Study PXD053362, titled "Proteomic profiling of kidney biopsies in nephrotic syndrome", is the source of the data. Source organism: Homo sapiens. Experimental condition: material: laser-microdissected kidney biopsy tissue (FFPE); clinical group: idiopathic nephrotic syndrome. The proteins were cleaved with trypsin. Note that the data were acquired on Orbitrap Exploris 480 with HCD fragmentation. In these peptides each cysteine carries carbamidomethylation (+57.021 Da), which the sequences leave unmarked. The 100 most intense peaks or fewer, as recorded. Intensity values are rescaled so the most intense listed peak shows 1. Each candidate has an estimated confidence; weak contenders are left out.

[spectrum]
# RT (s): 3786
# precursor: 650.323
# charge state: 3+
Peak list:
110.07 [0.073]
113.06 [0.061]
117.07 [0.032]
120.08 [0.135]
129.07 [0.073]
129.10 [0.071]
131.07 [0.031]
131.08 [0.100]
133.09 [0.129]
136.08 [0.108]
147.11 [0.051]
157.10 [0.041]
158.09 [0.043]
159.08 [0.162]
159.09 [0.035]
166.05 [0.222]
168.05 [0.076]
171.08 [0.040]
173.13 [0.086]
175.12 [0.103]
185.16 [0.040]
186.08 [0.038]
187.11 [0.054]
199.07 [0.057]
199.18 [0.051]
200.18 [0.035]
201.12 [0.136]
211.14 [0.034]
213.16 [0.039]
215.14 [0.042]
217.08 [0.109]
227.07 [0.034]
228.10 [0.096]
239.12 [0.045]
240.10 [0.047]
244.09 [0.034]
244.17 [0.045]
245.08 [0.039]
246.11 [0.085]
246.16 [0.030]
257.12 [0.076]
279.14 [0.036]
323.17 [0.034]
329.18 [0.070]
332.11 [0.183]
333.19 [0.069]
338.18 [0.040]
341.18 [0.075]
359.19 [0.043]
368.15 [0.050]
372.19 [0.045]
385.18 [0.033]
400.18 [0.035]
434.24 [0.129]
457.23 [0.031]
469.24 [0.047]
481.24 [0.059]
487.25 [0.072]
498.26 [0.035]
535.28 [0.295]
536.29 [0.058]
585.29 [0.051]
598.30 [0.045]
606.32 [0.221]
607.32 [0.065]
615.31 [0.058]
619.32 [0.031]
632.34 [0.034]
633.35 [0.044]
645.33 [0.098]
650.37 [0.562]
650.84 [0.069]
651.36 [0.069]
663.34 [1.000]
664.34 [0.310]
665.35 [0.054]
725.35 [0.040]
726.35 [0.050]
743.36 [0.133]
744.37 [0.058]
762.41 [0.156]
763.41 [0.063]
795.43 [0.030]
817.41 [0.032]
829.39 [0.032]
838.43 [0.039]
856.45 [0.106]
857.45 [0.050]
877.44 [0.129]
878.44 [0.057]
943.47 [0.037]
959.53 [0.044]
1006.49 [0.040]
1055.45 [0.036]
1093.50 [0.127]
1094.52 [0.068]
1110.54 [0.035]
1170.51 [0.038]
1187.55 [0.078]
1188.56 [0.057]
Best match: SASLQQQISEDVGATTSAR, firm
Modified residues: none; Monoisotopic mass: 1947.9498 Da; Bond coverage: 17 of 18; Species: Homo sapiens; Neutral mass: 1947.947 Da
Interpreted peaks:
m/z 129.07: GA internal
m/z 129.10: VG-28 internal
m/z 131.08: a2
m/z 157.10: VG internal
m/z 158.09: y1-17
m/z 159.08: b2
m/z 173.13: SL-28 internal
m/z 175.12: y1
m/z 199.07: SE-18 internal
m/z 201.12: SL internal
m/z 217.08: SE internal
m/z 227.07: ED-18 internal
m/z 228.10: b3-18
m/z 245.08: ED internal
m/z 246.11: b3
m/z 246.16: y2
m/z 257.12: QQ internal
m/z 323.17: y7-18^2+
m/z 329.18: SLQ internal
m/z 332.11: SED internal
m/z 333.19: y3
m/z 341.18: b4-18
m/z 359.19: b4
m/z 385.18: QQQ internal
m/z 434.24: y4
m/z 469.24: b5-18
m/z 487.25: b5
m/z 535.28: y5
m/z 536.29: y5 isotope
m/z 606.32: y6
m/z 607.32: y6 isotope
m/z 615.31: b6
m/z 645.33: y7-18
m/z 663.34: y7
m/z 664.34: y7 isotope
m/z 665.35: y7 2nd isotope
m/z 725.35: b7-18
m/z 726.35: b7-17
m/z 743.36: b7
m/z 762.41: y8
m/z 763.41: y8 isotope
m/z 838.43: b8-18
m/z 856.45: b8
m/z 857.45: b8 isotope
m/z 877.44: y9
m/z 878.44: y9 isotope
m/z 943.47: b9
m/z 1006.49: y10
m/z 1093.50: y11
m/z 1170.51: b11-17
m/z 1187.55: b11
m/z 1188.56: b11 isotope